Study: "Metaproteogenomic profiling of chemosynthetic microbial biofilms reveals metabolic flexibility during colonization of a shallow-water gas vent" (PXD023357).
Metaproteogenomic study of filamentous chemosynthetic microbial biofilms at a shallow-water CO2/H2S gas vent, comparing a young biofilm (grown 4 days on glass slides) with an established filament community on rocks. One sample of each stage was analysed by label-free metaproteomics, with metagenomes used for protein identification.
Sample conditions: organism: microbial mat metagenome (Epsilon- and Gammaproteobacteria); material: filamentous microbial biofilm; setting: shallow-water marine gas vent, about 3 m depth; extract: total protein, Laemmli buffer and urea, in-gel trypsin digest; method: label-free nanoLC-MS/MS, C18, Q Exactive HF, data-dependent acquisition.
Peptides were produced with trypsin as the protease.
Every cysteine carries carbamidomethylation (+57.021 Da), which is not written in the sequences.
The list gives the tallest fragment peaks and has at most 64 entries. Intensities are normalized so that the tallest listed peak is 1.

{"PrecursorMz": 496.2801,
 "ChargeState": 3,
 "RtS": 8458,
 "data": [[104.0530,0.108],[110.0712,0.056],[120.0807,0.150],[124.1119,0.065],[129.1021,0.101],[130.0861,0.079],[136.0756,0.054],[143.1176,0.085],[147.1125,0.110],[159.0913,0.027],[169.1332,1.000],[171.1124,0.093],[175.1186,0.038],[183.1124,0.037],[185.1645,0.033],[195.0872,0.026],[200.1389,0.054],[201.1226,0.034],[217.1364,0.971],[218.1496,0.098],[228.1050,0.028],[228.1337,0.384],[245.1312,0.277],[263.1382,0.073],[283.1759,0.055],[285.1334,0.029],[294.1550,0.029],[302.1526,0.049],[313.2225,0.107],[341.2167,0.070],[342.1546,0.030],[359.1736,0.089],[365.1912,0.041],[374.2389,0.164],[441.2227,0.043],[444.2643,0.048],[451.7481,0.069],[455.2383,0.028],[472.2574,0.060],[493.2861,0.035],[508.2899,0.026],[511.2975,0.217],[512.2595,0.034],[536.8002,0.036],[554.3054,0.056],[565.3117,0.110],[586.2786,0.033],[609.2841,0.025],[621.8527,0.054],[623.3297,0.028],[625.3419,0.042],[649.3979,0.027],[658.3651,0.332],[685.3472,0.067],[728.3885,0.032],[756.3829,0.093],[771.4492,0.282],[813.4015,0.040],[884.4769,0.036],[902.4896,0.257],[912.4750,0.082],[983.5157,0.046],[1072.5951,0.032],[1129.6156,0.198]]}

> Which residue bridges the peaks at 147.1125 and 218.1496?
The peaks are 71.0371 apart, matching alanine (A) with residue mass 71.0371.

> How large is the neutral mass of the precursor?
M = (m/z − 1.00728) × 3 = 1485.818 Da.

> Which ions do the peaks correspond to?
147.1125 y1
218.1496 y2
374.2389 y4
511.2975 y5
658.3651 y6
771.4492 y7
902.4896 y8
451.7481 y8²⁺
508.2899 y9²⁺
1072.5951 y10
536.8002 y10²⁺
1129.6156 y11
565.3117 y11²⁺
621.8527 y12²⁺
245.1312 b2
472.2574 b5
129.1021 y1-H2O
130.0861 y1-NH3
200.1389 y2-H2O
201.1226 y2-NH3
217.1364 a2
444.2643 a5
143.1176 int. IG-CO
171.1124 int. IG
195.0872 int. HG
228.1337 int. IGG
285.1334 int. FH
294.1550 int. HGV
302.1526 int. MIG
341.2167 int. IGGL
342.1546 int. FHG
359.1736 int. MIGG
365.1912 int. HGVA
441.2227 int. FHGV
455.2383 int. LFHG
104.0530 immonium M
110.0712 immonium H
120.0807 immonium F

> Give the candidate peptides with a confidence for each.
LMIGGLMLFHGVAK (0.99)

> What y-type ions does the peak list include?
y1, y2, y4, y5, y6, y7, y8, y9, y10, y11 and y12.

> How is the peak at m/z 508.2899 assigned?
mz=508.2899; ion=y9²⁺; description=the last 9 residues (LMLFHGVAK), charge 2+

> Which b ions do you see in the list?
b2 and b5.

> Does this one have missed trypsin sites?
The peptide contains none.